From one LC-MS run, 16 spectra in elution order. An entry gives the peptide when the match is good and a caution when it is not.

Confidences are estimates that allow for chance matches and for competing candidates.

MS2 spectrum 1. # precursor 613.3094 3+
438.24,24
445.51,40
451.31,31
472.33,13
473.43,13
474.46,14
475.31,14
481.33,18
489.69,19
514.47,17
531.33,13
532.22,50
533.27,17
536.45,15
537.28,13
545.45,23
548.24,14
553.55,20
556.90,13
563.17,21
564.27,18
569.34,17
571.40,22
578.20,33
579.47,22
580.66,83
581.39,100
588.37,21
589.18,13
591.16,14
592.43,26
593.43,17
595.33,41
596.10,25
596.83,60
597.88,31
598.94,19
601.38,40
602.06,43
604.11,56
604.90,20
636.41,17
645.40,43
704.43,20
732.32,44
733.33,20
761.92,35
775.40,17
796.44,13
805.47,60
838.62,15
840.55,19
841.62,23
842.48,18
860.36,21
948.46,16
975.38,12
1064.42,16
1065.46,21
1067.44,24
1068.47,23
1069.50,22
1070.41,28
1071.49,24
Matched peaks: y3 +NWR = 475.31 | y4 +G = 532.22 | y5 +L = 645.40 | y6 +S = 732.32 | y7 +Q = 860.36 | y8 +D = 975.38 | y9++ +K(tmtpro) = 704.43 | y10++ +D = 761.92 | y11++ +S = 805.47 | b6++ = 489.69 | y4 isotope = 533.27 | y6 isotope = 733.33
Candidates: {"NNSDK(tmtpro)DQSLGNWR": "99%"}
PTMs: a TMTpro tag on K5; Monoisotopic mass: 1836.9039 Da; Bonds covered: 9 of 12; Neutral mass: 1836.906 Da

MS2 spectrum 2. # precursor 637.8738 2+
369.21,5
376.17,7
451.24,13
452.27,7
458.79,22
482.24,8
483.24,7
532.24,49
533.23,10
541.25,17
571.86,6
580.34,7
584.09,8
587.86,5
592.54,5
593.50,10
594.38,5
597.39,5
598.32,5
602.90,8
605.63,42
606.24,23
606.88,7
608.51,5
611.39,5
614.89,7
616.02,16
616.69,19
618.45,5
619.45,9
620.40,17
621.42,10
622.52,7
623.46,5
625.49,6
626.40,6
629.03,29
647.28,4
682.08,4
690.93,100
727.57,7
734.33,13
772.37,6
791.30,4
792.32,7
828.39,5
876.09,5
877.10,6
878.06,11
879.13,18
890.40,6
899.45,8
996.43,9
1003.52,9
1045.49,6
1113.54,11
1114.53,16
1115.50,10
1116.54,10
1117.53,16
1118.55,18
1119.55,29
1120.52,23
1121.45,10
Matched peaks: y5 = 541.25 | y8 +GTE = 828.39 | y9 +A = 899.45 | b1 +(tmtpro)-A = 376.17 | b4 +AGT = 605.63 | b5 +E = 734.33 | b7 +VG = 890.40 | b8 +L = 1003.52 | prec-H2O++ = 629.03
Candidates: {"(tmtpro)-AAGTEVGLPR": "70%", "other": "30%"}
Neutral mass: 1273.733 Da

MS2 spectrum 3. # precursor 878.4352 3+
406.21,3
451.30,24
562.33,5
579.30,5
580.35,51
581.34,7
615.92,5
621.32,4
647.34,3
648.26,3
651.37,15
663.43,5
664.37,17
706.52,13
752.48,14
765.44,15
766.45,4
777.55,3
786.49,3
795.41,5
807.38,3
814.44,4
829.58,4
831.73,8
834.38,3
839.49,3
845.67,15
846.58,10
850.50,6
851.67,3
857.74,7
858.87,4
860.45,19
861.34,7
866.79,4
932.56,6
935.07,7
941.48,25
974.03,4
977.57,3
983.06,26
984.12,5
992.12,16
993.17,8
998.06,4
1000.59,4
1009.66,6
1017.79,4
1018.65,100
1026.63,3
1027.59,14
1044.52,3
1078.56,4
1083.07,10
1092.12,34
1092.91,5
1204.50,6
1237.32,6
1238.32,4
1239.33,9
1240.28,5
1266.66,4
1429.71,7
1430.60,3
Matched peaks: y1 +K(tmtpro) = 451.30 | y2 +E = 580.35 | y3 +A = 651.37 | y4 +T = 752.48 | y6 +YE = 1044.52 | y7 +C(cam) = 1204.50 | y13++ = 935.07 | b1 +(tmtpro)-T = 406.21 | b3 +TR(cit) = 664.37 | b4 +T = 765.44 | b6 +PD = 977.57 | b7 +T = 1078.56 | b9 +ST = 1266.66 | b10 +Y = 1429.71 | b11++ +C(cam) = 795.41 | b13++ +YE = 941.48 | b14++ +T = 992.12 | b15++ +A = 1027.59 | b16++ +E = 1092.12 | y2-H2O = 562.33 | y6-H2O = 1026.63 | b3-NH3 = 647.34 | b10-H2O++ = 706.52 | b14-H2O++ = 983.06 | b15-H2O++ = 1018.65 | b16-H2O++ = 1083.07 | y2 isotope = 581.34 | b4 isotope = 766.45 | b10 isotope = 1430.60
Candidates: {"(tmtpro)-TTR(cit)TPDTSTYC(cam)YETAEK(tmtpro)": "90%"}
PTMs: a TMTpro tag on the N-terminus, citrullination on R3, carbamidomethylation on C11 and a TMTpro tag on K17; Monoisotopic mass: 2632.2824 Da; Bonds covered: 12 of 16; Neutral mass: 2632.284 Da

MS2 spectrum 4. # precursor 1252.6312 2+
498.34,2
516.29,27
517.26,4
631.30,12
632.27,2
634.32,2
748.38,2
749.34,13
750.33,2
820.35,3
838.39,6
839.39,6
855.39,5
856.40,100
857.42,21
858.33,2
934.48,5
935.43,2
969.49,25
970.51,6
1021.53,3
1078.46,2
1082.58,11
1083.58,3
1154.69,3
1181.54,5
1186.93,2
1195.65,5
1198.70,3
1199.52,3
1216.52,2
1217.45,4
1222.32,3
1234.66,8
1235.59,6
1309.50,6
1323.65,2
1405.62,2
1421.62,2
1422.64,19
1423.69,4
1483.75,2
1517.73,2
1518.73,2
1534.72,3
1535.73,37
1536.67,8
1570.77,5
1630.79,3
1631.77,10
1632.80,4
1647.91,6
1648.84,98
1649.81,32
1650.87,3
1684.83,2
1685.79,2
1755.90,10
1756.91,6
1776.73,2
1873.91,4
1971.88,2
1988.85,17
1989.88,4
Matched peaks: y4 = 516.29 | y5 +N(deam) = 631.30 | y7 +PQ = 856.40 | y8 +I = 969.49 | y9 +I = 1082.58 | y10 +I = 1195.65 | y11 +Q = 1323.65 | y12 +C(cam) = 1483.75 | y13 +S = 1570.77 | y14 +N = 1684.83 | y15 +A = 1755.90 | b3 +(tmtpro)-NTN = 634.32 | b4 +D = 749.34 | b5 +A = 820.35 | b6 +N = 934.48 | b7 +S = 1021.53 | b8 +C(cam) = 1181.54 | b9 +Q = 1309.50 | b10 +I = 1422.64 | b11 +I = 1535.73 | b12 +I = 1648.84 | b14 +PQ = 1873.91 | b15 +N(deam) = 1988.85 | y4-H2O = 498.34 | y7-H2O = 838.39 | y7-NH3 = 839.39 | b10-NH3 = 1405.62 | b11-H2O = 1517.73 | b12-H2O = 1630.79 | b12-NH3 = 1631.77 | b15-NH3 = 1971.88 | y4 isotope = 517.26 | y5 isotope = 632.27 | b4 isotope = 750.33 | y7 isotope = 857.42 | b6 isotope = 935.43 | y8 isotope = 970.51 | y9 isotope = 1083.58 | b10 isotope = 1423.69 | b11 isotope = 1536.67 | b12-NH3 isotope = 1632.80 | b12 isotope = 1649.81 | y14 isotope = 1685.79 | y15 isotope = 1756.91 | b15 isotope = 1989.88
Candidates: {"(tmtpro)-NTNDANSC(cam)QIIIPQN(deam)QVNR": "95%"}
PTMs: a TMTpro tag on the N-terminus, carbamidomethylation on C8 and deamidation on N15; Monoisotopic mass: 2503.2410 Da; Bonds covered: 12 of 18; Neutral mass: 2503.248 Da

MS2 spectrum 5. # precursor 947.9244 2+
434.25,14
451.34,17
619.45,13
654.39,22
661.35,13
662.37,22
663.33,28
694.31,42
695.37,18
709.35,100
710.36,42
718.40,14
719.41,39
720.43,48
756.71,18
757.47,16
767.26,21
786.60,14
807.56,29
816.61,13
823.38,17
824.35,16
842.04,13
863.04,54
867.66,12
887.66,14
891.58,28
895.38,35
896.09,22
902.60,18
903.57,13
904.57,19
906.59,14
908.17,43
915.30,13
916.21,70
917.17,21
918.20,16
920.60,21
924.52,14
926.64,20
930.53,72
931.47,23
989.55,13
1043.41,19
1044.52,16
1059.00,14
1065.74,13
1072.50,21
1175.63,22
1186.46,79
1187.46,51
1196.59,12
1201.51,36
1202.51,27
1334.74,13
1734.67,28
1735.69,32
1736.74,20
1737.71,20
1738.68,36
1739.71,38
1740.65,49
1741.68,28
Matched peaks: y4 = 434.25 | y6 +FQ = 709.35 | y9 +TFD = 1072.50 | y10 +E = 1201.51 | b3 +(tmtpro)-NC(cam)D = 694.31 | b4 +E = 823.38 | b5 +T = 924.52 | b7 +FD = 1186.46 | b3 isotope = 695.37 | y6 isotope = 710.36 | b7 isotope = 1187.46 | y10 isotope = 1202.51
Candidates: {"(tmtpro)-NC(cam)DETFDFQAMGR": "99%"}
PTMs: a TMTpro tag on the N-terminus and carbamidomethylation on C2; Monoisotopic mass: 1893.8310 Da; Bonds covered: 5 of 12; Neutral mass: 1893.834 Da

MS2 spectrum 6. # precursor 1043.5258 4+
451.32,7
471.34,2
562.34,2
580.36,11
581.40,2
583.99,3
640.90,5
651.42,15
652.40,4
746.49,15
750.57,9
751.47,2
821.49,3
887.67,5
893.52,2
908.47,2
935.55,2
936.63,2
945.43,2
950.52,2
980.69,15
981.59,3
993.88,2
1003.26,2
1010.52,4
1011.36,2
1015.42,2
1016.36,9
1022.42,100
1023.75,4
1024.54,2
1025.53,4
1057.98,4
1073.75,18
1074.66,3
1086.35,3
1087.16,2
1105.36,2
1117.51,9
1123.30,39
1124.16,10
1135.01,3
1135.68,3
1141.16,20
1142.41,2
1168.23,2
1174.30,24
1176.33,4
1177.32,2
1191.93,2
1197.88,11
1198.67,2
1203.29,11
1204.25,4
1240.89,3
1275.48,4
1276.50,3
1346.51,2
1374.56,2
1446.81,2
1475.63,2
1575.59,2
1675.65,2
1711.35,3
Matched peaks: y1 +K(tmtpro) = 451.32 | y2 +E = 580.36 | y3 +A = 651.42 | y4 +V = 750.57 | y5 +A = 821.49 | b6++ = 471.34 | b9++ +PGA = 583.99 | b12++ +NPN = 746.49 | b15++ +PGQ = 887.67 | b17++ +SV = 980.69 | b19++ +SV = 1073.75 | b20++ +V = 1123.30 | b21++ +C(cam) = 1203.29 | y2-H2O = 562.34 | y2 isotope = 581.40 | y3 isotope = 652.40 | y4 isotope = 751.47
Candidates: {"(tmtpro)-GPTPQRPGANPNPGQSVSVVC(cam)PMEEEEEAAVAEK(tmtpro) selected as M+1": "95%"}
PTMs: a TMTpro tag on the N-terminus, carbamidomethylation on C21 and a TMTpro tag on K34; Monoisotopic mass: 4169.0655 Da; Bonds covered: 13 of 33; Neutral mass: 4170.074 Da (M+1 peak)

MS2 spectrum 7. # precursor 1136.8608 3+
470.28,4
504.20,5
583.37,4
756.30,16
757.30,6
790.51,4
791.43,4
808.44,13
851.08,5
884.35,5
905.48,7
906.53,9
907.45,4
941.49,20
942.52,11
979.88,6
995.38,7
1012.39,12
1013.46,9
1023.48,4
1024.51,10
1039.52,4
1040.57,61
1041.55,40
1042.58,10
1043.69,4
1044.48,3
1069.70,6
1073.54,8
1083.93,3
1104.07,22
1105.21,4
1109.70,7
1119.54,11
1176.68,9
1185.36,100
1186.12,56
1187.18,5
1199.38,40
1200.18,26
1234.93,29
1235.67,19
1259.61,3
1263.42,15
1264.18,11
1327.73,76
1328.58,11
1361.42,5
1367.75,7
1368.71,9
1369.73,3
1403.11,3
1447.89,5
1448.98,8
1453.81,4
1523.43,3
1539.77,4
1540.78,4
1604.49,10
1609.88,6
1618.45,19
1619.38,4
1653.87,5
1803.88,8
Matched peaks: y4 = 504.20 | y6 +C(triox)T = 756.30 | y7 +Q = 884.35 | y8 +Q = 1012.39 | y13++ = 851.08 | y20++ = 1185.36 | y21++ +V = 1234.93 | b2 +(tmtpro)-YD = 583.37 | b6 = 941.49 | b7 +V = 1040.57 | b19++ = 1199.38 | b20++ +Q = 1263.42 | y8-NH3 = 995.38 | y14-H2O++ = 906.53 | b8-H2O = 1119.54 | a8 = 1109.70 | b9-H2O or y20-NH3++ = 1176.68 | y6 isotope = 757.30 | b6 isotope = 942.52 | y8 isotope = 1013.46 | b7 isotope = 1041.55
Candidates: {"(tmtpro)-YDGSTIVPGEQGAEYQHFIQQC(triox)TDDVR": "40%", "other": "60%"}
Neutral mass: 3407.561 Da

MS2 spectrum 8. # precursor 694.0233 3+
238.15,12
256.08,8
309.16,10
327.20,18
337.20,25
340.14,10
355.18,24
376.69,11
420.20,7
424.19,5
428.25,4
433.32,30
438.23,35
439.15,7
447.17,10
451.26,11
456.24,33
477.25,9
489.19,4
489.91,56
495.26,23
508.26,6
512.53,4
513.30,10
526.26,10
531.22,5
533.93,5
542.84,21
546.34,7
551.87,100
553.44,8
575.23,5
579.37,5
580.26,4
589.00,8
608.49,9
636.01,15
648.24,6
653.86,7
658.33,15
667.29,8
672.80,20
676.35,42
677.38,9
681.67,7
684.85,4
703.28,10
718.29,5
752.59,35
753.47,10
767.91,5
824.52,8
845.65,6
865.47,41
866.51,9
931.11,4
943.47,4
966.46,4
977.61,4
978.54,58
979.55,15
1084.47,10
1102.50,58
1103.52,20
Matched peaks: y3 +EER = 433.32 | y4 +I = 546.34 | y6 +N(deam)G = 718.29 | y10 = 1102.50 | y10++ = 551.87 | y11++ +I = 608.49 | b1 +(tmtpro)-D = 420.20 | b4 +NFA = 752.59 | b4++ = 376.69 | b5 +L = 865.47 | b6 +I = 978.54 | b6++ = 489.91 | b12++ = 767.91 | b13++ +I = 824.52 | y10-H2O = 1084.47 | y10-H2O++ = 542.84 | b10-H2O++ = 672.80 | b4 isotope = 753.47 | b5 isotope = 866.51 | b6 isotope = 979.55 | y10 isotope = 1103.52
Candidates: {"(tmtpro)-DNFALIPEGTN(deam)GIEER": "95%"}
PTMs: a TMTpro tag on the N-terminus and deamidation on N11; Monoisotopic mass: 2079.0445 Da; Bonds covered: 7 of 15; Neutral mass: 2079.048 Da

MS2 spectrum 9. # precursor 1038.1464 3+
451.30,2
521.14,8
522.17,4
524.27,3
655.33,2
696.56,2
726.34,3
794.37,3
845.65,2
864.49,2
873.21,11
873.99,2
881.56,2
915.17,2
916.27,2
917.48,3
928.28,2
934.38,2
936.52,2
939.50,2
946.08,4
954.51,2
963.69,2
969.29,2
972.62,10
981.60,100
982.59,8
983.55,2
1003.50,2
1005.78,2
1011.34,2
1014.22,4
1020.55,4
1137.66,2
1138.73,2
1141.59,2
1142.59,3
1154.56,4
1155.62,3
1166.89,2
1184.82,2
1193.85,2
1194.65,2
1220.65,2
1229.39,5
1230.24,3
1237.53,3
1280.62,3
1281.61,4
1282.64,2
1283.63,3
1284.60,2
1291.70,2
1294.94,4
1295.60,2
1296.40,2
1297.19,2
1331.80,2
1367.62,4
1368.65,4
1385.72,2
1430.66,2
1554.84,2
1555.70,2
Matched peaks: y4 = 524.27 | y5 +M = 655.33 | y6 +A = 726.34 | y11 = 1280.62 | y12 +S = 1367.62 | y16++ = 915.17 | b6 = 954.51 | b8 +SI = 1154.56 | b9 +E = 1283.63 | b10 +F = 1430.66 | b13++ +GQE = 873.21 | b16-H2O++ = 1020.55 | b2 or b7++ = 521.14 | b8 isotope = 1155.62 | b9 isotope = 1284.60
Candidates: {"(tmtpro)-SEQSSMSIEFGQESPEQSLAMDFSR selected as M+1": "80%", "(tmtpro)-SEQSSMSIEFGQESPEQ(deam)SLAMDFSR": "5%"}
A deamidated peptide is hard to tell from a heavier isotope of the unmodified one.
Neutral mass: 3111.417 Da (M+1 peak)

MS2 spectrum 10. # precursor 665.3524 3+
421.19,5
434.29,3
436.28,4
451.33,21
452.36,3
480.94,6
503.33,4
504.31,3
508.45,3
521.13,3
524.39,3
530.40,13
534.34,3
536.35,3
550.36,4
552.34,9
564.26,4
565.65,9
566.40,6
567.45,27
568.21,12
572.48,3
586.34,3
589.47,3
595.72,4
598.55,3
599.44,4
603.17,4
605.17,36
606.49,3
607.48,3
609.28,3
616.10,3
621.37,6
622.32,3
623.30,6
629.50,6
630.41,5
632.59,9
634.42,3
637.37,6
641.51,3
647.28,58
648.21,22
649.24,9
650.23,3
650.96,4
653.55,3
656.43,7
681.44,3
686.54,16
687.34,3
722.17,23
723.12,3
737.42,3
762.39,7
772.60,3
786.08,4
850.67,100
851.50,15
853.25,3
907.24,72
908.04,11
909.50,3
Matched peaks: y4 = 552.34 | y5 +A = 623.30 | b1 +(tmtpro)-E = 434.29 | b7++ = 530.40 | b8++ +A = 565.65 | b10++ +QL = 686.54 | b11++ +A = 722.17 | b13++ +QE = 850.67 | b14++ +L = 907.24
Candidates: {"(tmtpro)-EPQTEAVAQLAQELY": "60%", "other": "40%"}
Neutral mass: 1993.035 Da

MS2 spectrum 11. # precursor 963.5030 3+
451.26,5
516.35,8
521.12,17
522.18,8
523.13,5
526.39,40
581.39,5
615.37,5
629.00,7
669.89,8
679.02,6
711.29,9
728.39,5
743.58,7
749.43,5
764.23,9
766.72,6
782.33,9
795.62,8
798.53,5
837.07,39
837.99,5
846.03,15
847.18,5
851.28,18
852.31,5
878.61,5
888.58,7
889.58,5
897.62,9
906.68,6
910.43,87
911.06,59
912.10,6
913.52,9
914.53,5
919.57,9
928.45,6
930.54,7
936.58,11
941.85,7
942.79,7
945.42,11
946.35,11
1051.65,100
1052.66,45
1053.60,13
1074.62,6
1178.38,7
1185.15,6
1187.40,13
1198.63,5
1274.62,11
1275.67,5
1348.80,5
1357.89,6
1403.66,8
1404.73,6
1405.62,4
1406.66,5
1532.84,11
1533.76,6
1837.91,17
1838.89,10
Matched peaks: y4 = 516.35 | y5 +V = 615.37 | y6 +L = 728.39 | y9 +PPE = 1051.65 | y9++ = 526.39 | y10 +M(ox) = 1198.63 | y12++ +GT = 679.02 | y13++ +E = 743.58 | b5 = 888.58 | b7 +AD = 1074.62 | b9 +SI = 1274.62 | b10 +E = 1403.66 | b11 +E = 1532.84 | b12++ +G = 795.62 | b13++ +T = 846.03 | b14 +M(ox) = 1837.91 | b14++ = 919.57 | b19++ = 1187.40 | b22++ +EVI = 1357.89 | y8-H2O = 936.58 | y12-H2O++ = 669.89 | b13-H2O++ = 837.07 | b14-H2O++ = 910.43 | b22-H2O++ = 1348.80 | y9 isotope = 1052.66 | b9 isotope = 1275.67 | b10 isotope = 1404.73 | b11 isotope = 1533.76 | b14 isotope = 1838.89
Candidates: {"(tmtpro)-QLNN(deam)LADSIEEGTM(ox)PPELVEVIR": "35%", "(tmtpro)-QLN(deam)NLADSIEEGTM(ox)PPELVEVIR": "35%", "(tmtpro)-Q(deam)LNNLADSIEEGTM(ox)PPELVEVIR": "20%"}
The peaks do not settle the modification site.
Neutral mass: 2887.487 Da

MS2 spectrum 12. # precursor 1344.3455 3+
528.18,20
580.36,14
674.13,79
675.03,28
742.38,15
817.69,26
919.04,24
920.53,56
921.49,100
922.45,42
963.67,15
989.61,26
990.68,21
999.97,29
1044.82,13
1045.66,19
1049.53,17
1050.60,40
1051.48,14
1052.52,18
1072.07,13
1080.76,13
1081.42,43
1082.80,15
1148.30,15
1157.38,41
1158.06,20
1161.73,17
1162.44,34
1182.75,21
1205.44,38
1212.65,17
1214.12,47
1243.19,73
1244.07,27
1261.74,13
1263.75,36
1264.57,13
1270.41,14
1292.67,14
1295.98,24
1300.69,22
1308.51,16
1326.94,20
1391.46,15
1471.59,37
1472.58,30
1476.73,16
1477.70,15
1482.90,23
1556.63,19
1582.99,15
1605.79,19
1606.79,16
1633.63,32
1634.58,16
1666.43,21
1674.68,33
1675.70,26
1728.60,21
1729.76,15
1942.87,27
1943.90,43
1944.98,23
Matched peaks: y2 +EK(tmtpro) = 580.36 | y5 +PEN = 920.53 | y6 +E = 1049.53 | y7 +L = 1162.44 | y9++ +PS = 674.13 | y15++ = 1044.82 | b6 = 989.61 | b8 +DT = 1205.44 | b9 +S = 1292.67 | b13 = 1728.60 | b15 +TI = 1942.87 | b18++ +LQE = 1157.38 | b22++ = 1391.46 | b13 isotope = 1729.76
Candidates: {"(tmtpro)-ETINNLDTSSSDFTILQEIEEPSLEPENEK(tmtpro) selected as M+1": "35%", "(tmtpro)-ETINNLDTSSSDFTILQEIEEPSLEPEN(deam)EK(tmtpro)": "35%", "(tmtpro)-ETINN(deam)LDTSSSDFTILQEIEEPSLEPENEK(tmtpro)": "5%", "(tmtpro)-ETIN(deam)NLDTSSSDFTILQEIEEPSLEPENEK(tmtpro)": "5%", "other": "20%"}
Neutral mass: 4030.015 Da (M+1 peak)

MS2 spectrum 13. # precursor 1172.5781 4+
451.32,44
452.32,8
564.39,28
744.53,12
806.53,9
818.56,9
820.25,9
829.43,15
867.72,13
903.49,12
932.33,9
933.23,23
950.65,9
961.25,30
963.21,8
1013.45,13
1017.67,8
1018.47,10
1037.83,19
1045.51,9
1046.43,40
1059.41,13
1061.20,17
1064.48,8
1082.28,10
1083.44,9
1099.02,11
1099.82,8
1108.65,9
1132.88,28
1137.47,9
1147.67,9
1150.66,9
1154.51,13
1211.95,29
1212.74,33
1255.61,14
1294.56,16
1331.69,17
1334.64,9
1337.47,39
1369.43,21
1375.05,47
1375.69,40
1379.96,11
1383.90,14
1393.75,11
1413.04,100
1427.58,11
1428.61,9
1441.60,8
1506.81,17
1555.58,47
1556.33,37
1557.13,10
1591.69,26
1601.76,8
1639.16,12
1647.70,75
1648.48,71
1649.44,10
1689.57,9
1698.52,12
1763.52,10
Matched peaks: y1 +K(tmtpro) = 451.32 | y2 +I = 564.39 | y4 +EL = 806.53 | y17++ = 1132.88 | y21++ = 1383.90 | b5 = 903.49 | b7 +SF = 1137.47 | b13++ = 961.25 | b14++ +N(deam) = 1018.47 | b17++ +QMQ = 1211.95 | b18++ +S = 1255.61 | b21++ +QED = 1441.60 | b23++ +EV = 1555.58 | b24++ +A = 1591.69 | b25++ +I = 1647.70 | b26++ +T = 1698.52 | y6-NH3 = 1017.67 | y1 isotope = 452.32
Candidates: {"(tmtpro)-EEQLVSFDSHEEWN(deam)QMQSQEDEVAITEQDLELIK(tmtpro) selected as M+1": "75%", "(tmtpro)-EEQLVSFDSHEEWNQMQSQEDEVAITEQDLELIK(tmtpro) selected as M+2": "5%", "other": "20%"}
A deamidated peptide is hard to tell from a heavier isotope of the unmodified one.
Neutral mass: 4686.283 Da (M+1 peak)

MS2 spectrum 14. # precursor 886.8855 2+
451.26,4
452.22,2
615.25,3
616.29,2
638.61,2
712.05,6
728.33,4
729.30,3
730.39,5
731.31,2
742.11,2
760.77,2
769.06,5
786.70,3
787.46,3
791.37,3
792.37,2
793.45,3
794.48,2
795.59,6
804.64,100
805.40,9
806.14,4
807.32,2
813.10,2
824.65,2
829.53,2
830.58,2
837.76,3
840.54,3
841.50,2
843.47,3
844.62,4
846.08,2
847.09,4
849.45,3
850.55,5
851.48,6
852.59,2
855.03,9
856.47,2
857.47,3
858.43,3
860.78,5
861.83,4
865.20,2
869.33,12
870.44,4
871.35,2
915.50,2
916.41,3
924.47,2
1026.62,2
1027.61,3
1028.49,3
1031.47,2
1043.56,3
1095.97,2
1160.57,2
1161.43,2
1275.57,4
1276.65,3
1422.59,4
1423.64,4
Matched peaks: y7 = 857.47 | b4 = 829.53 | b5 +S = 916.41 | b6 +D = 1031.47 | b7 +E = 1160.57 | b8 +D = 1275.57 | b9 +F = 1422.59 | b8 isotope = 1276.65 | b9 isotope = 1423.64
Candidates: {"(tmtpro)-FDFDSDEDFNAF": "90%"}
PTMs: a TMTpro tag on the N-terminus; Monoisotopic mass: 1771.7538 Da; Bonds covered: 6 of 11; Neutral mass: 1771.756 Da

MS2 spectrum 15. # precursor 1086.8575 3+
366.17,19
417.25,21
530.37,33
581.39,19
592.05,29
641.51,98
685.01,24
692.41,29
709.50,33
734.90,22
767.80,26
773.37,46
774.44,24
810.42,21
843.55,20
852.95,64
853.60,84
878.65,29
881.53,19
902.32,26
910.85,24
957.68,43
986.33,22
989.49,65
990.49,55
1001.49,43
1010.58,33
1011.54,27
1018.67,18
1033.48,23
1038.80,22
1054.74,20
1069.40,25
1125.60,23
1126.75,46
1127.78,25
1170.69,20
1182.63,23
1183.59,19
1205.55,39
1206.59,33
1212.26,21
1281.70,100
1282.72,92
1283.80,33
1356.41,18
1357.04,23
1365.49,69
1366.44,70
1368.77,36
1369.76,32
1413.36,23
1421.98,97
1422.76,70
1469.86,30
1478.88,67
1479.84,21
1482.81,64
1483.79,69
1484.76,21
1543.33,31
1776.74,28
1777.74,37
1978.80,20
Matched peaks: y3 +LER = 417.25 | y4 +L = 530.37 | y6 +GW = 773.37 | y7 +Q(deam) = 902.32 | y10 +SES = 1205.55 | y15 = 1776.74 | y18++ +VSN = 1038.80 | b2 +(tmtpro)-YL = 581.39 | b3 +Q = 709.50 | b4 +T = 810.42 | b6 +SL = 1010.58 | b7 +D = 1125.60 | b8 +G = 1182.63 | b8++ = 592.05 | b9 +V = 1281.70 | b10 +S = 1368.77 | b10++ = 685.01 | b11 +N = 1482.81 | b22++ = 1365.49 | b23++ +L = 1421.98 | b3-NH3 = 692.41 | b16-H2O++ = 1018.67 | b18-H2O++ = 1126.75 | b22-H2O++ = 1356.41 | y8 or y17++ = 989.49 | y6 isotope = 774.44 | b8 isotope = 1183.59 | y10 isotope = 1206.59 | b9 isotope = 1282.72 | b10 isotope = 1369.76 | b11 isotope = 1483.79 | y15 isotope = 1777.74
Candidates: {"(tmtpro)-YLQTSLDGVSNPEESESESQ(deam)GWLLER": "95%"}
PTMs: a TMTpro tag on the N-terminus and deamidation on Q20; Monoisotopic mass: 3257.5537 Da; Bonds covered: 14 of 25; Neutral mass: 3257.551 Da

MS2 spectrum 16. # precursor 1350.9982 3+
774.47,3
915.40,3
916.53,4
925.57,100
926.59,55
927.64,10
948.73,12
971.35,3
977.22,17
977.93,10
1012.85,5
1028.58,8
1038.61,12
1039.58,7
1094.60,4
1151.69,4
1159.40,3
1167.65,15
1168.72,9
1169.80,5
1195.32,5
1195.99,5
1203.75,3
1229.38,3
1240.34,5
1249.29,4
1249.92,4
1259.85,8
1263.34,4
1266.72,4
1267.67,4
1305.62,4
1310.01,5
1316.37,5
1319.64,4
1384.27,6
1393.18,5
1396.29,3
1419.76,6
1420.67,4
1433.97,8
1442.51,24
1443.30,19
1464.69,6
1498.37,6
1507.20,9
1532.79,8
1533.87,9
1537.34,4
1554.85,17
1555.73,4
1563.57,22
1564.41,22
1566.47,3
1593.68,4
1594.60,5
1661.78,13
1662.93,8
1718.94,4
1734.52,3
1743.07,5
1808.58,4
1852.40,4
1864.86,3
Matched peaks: y8 = 925.57 | y9 +L = 1038.61 | y10 +E = 1167.65 | y11 +V = 1266.72 | y17++ = 948.73 | y18++ +G = 977.22 | y21++ +DYA = 1151.69 | y22++ +S = 1195.32 | y23++ +E = 1259.85 | y24++ +L = 1316.37 | b10 = 1419.76 | b11 +L = 1532.79 | b12 +E = 1661.78 | b24++ = 1442.51 | b26++ +EL = 1563.57 | b22-H2O++ = 1319.64 | y8 isotope = 926.59 | y9 isotope = 1039.58 | y10 isotope = 1168.72 | y11 isotope = 1267.67 | b10 isotope = 1420.67 | b11 isotope = 1533.87 | b12 isotope = 1662.93
Candidates: {"(tmtpro)-LELIEDDDTALESDYAGPGDTMQVELPPLEINSR selected as M+1": "60%", "(tmtpro)-LELIEDDDTALESDYAGPGDTMQ(deam)VELPPLEINSR": "20%", "other": "20%"}
A deamidated peptide is hard to tell from a heavier isotope of the unmodified one.
Neutral mass: 4049.973 Da (M+1 peak)

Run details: The sample under study is from Homo sapiens. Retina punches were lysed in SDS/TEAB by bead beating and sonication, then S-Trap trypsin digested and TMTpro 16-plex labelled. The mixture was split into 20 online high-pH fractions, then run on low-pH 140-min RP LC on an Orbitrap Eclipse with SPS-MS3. Recorded for this sample: material: retina (macular punch inferior to fovea); mixed in multiplex: post-mortem interval 12 h and 18 h, 7 donors; fraction: high pH fraction 20% acetonitrile. The proteins had been digested by trypsin. Note that the data were acquired on Orbitrap Eclipse with CID fragmentation. Fragment tolerance: 0.5 m/z.